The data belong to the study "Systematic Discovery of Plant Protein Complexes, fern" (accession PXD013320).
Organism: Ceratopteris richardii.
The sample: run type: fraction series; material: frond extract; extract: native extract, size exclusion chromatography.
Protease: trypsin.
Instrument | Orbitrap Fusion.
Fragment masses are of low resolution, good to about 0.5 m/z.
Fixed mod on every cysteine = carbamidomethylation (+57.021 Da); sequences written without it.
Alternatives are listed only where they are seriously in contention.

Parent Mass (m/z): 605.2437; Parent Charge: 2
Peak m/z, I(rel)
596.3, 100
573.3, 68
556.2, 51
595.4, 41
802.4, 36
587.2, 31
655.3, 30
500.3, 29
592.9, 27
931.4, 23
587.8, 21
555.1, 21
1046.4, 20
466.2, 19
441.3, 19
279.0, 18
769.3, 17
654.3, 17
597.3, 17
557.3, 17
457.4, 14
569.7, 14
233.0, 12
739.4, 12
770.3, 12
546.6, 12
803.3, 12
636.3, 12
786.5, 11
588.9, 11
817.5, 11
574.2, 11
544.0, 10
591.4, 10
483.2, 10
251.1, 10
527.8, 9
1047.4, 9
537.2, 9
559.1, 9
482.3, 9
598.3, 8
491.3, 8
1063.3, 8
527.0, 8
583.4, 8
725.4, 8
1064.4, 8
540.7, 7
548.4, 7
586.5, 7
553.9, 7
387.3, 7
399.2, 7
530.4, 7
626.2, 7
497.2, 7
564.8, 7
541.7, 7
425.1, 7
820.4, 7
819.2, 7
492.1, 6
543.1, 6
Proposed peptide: YDEM[+15.9949]VDFM[+15.9949]K
Match confidence: confident
PTMs: oxidation on M4 and oxidation on M8; Theoretical neutral mass: 1208.4730 Da; Share of listed intensity explained: 45%; Cleavages seen: 7 of 8; Neutral mass: 1208.473 Da
Peaks accounted for: a2 = 251.1, b2 = 279.0, y3 = 441.3, y7²⁺ = 466.2, b4-H2O = 537.2, b4 = 555.1, y4 = 556.2, y4+i = 557.3, prec-H2O²⁺ = 596.3, a5 = 626.2, b5-H2O = 636.3, b5 = 654.3, y5 = 655.3, b6 = 769.3, y6 = 802.4, y6+i = 803.3, y7 = 931.4, y8 = 1046.4, y8+i = 1047.4, b8 = 1063.3